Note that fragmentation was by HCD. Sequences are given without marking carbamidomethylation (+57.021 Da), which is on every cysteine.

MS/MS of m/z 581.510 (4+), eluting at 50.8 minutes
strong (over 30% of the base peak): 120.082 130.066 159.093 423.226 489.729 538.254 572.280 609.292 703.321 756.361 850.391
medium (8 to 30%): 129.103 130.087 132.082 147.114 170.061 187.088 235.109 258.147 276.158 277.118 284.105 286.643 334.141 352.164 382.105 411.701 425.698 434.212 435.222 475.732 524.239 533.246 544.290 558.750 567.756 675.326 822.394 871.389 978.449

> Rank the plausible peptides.
RFMHMFQSSWNDFADFEK
Probability correct: 99%
Alternatives: none

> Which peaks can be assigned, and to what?
| m/z | ion |
|---|---|
| 147.11 | y1 |
| 276.16 | y2 |
| 423.23 | y3 |
| 538.25 | y4 |
| 609.29 | y5 |
| 756.36 | y6 |
| 871.39 | y7 |
| 435.22 | b3 |
| 572.28 | b4 |
| 286.64 | b4++ |
| 703.32 | b5 |
| 352.16 | b5++ |
| 235.11 | b5+++ |
| 850.39 | b6 |
| 425.70 | b6++ |
| 978.45 | b7 |
| 489.73 | b7++ |
| 533.25 | b8++ |
| 129.10 | y1-H2O |
| 130.09 | y1-NH3 |
| 258.15 | y2-H2O |
| 524.24 | b8-H2O++ |
| 567.76 | b9-H2O++ |
| 675.33 | a5 |
| 822.39 | a6 |
| 277.12 | internal FE |
| 334.14 | internal DFA |
| 120.08 | imm F |
| 159.09 | imm W |

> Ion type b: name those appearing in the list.
b3, b4, b5, b6, b7 and b8.

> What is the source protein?
Polyunsaturated fatty acid 5-lipoxygenase (ALOX5, P09917), residues 193 to 210.

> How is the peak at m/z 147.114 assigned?
At m/z 147.114 the ion is y1, which denotes the last residue (K), charge 1+.

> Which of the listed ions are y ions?
y1, y2, y3, y4, y5, y6 and y7.